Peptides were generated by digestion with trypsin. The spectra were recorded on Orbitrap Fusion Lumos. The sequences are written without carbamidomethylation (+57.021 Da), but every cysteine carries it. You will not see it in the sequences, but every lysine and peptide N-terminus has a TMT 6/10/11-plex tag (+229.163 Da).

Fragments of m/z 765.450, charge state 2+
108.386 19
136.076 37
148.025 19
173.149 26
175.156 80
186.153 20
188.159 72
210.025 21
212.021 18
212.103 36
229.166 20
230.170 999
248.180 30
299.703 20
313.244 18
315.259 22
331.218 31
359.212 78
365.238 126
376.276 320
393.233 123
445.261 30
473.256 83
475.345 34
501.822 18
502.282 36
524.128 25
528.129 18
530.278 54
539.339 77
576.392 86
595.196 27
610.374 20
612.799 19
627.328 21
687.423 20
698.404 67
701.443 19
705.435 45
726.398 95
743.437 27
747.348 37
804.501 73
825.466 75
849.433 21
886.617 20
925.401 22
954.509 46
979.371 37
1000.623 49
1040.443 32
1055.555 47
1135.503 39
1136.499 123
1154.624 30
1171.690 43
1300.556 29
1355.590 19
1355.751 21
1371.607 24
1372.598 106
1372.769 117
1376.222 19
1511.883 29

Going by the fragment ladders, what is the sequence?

The precursor ion (m/z 765.450, charge 2+) has a neutral mass of 1528.885 Da.

y ions: C-terminus first, starting mass water plus a proton (19.018):
y1 376.276: +357.258 = K(+229.16)
y2 475.345: +99.069 = V
y3 576.392: +101.047 = T
y4 705.435: +129.043 = E
y5 804.501: +99.066 = V
y7 1000.623: +196.122 = perhaps P + V (order unknown)
y9 1171.690: +171.067 = perhaps G + N (order unknown)
Difference between MH+ and the last y ion: 358.20 = E with the terminal +229.16

The b series is read from the N-terminus and starts from a proton (1.007):
b1 359.212: +358.205 = E with the terminal +229.16
b2 473.256: +114.044 = N
b3 530.278: +57.022 = G
b4 627.328: +97.050 = P
b5 726.398: +99.070 = V
b6 825.466: +99.068 = V
b7 954.509: +129.043 = E
b8 1055.555: +101.046 = T
b9 1154.624: +99.069 = V
The whole peptide (MH+ - H2O) lies 357.26 above the last b ion, matching K(+229.16)

The spectrum is assigned to ENGPVVETVK, calculated mass 1528.887 Da.

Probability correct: 99%
Annotation: 230.170 -> cleaved tag; 376.276 -> y1; 726.398 -> b5; 576.392 -> y3; 473.256 -> b2; 359.212 -> b1; 825.466 -> b6; 804.501 -> y5; 698.404 -> a5; 530.278 -> b3; 1000.623 -> y7; 1055.555 -> b8; 954.509 -> b7; 705.435 -> y4; 1171.690 -> y9; 502.282 -> a3; 475.345 -> y2; 331.218 -> a1; 1154.624 -> b9; 445.261 -> a2; 627.328 -> b4; 687.423 -> y4-H2O